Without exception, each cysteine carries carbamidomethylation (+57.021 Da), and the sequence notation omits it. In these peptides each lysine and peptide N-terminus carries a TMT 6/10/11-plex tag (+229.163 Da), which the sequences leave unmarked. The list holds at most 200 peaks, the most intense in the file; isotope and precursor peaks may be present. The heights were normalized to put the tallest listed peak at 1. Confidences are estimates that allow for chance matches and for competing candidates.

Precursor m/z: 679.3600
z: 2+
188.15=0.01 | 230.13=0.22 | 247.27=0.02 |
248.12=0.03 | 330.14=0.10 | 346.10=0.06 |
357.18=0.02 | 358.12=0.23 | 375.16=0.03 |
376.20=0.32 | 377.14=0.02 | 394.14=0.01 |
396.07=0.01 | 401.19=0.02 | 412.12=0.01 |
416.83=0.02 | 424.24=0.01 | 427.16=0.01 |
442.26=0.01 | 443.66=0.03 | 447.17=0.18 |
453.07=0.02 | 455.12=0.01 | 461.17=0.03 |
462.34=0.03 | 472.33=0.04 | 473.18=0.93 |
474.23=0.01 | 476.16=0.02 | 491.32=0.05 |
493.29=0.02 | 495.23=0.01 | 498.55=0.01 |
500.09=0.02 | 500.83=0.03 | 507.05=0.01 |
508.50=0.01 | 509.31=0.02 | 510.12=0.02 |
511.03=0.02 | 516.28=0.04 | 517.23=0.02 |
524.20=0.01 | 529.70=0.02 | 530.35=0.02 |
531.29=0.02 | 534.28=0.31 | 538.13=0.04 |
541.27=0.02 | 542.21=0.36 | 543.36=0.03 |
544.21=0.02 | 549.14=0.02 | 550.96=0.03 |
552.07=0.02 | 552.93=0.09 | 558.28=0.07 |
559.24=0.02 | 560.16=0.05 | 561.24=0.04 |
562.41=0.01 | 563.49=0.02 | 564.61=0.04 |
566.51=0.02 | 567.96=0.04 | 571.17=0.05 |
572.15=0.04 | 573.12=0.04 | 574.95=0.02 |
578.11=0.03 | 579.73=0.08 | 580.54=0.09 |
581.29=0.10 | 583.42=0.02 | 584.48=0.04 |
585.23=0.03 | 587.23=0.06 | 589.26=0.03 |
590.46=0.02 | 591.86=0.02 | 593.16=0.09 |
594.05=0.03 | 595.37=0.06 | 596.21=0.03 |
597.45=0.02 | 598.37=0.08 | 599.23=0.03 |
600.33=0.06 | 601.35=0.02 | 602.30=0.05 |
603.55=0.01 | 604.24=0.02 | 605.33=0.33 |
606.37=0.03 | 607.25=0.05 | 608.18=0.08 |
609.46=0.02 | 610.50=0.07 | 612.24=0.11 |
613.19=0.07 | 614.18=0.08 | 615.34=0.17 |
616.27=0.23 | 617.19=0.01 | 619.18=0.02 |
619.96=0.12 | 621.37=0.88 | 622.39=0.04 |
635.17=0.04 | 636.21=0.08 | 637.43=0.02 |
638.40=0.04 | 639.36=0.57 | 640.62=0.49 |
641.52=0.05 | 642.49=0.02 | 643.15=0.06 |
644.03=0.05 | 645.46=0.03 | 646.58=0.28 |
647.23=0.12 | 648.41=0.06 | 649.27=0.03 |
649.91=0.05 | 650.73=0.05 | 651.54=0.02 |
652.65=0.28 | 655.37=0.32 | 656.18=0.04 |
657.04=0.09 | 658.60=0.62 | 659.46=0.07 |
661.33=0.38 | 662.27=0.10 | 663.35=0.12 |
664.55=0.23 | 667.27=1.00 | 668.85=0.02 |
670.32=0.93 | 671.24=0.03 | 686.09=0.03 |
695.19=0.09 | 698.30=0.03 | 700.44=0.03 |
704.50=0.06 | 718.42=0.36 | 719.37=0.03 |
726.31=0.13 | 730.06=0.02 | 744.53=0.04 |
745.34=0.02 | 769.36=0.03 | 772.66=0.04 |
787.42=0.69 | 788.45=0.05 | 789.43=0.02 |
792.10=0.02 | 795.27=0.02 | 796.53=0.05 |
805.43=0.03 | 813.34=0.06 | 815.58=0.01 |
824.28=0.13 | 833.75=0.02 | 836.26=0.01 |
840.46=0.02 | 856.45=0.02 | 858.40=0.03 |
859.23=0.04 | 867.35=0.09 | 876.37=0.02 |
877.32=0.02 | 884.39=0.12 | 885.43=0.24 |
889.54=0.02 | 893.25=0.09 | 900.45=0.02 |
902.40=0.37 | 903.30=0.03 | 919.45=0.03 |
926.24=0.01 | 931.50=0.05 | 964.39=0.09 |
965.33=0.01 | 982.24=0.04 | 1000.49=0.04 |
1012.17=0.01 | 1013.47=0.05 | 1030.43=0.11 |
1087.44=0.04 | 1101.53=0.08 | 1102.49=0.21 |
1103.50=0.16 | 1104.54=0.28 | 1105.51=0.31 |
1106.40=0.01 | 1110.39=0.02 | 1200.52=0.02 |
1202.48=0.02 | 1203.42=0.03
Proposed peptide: QDS[+79.9663]LASAK
Assignment confidence: 0.99
Elemental formula: C49[13C]8H99N12[15N]2O21P; Theoretical neutral mass: 1356.7056 Da; Mass error: -0.1 ppm; Cleavages seen: 7 of 7; From protein: Sorting nexin-33 (SNX33, Q8WV41); Taxon: Homo sapiens; Order not shown by the fragments: none
What each peak is:
p-H2O++: 670.32
b2+: 473.18
y6-H3PO4+: 787.42
y7-H3PO4+: 902.40
y5+: 718.42
b3-H3PO4+: 542.21
y4+: 605.33
y1+: 376.20
b4-H3PO4+: 655.37
y3+: 534.28
y6+: 885.43
b1+: 358.12
y2+: 447.17
b5-H3PO4+: 726.31
b5+: 824.28
b7-H3PO4+: 884.39
a3+: 612.24
a1+: 330.14
b6-H2O+: 893.25
b7-H2O+: 964.39
y6-H2O+: 867.35
b6-H3PO4+: 813.34
y6-H3PO4+ M+1: 788.45
y7+: 1000.49
y3-H2O+: 516.28
b4-H3PO4+ M+1: 656.18
y4+ M+1: 606.37
y7-H3PO4+ M+1: 903.30
b3-H3PO4+ M+1: 543.36
y5+ M+1: 719.37
y5-H2O+: 700.44
y1+ M+1: 377.14
b2+ M+1: 474.23

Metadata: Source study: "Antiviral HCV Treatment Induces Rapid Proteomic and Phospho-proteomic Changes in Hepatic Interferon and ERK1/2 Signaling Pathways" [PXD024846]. The origin of the sample is Homo sapiens. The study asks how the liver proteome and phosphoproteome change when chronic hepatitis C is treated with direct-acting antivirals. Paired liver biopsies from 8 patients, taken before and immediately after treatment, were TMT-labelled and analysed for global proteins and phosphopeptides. Conditions of this sample: material: liver biopsy; clinical group: chronic hepatitis C virus infection; treatment: before and after direct-acting antiviral therapy mixed in TMT plex. Instrument of acquisition: Orbitrap Fusion. Fragment m/z values are accurate only to about 0.5.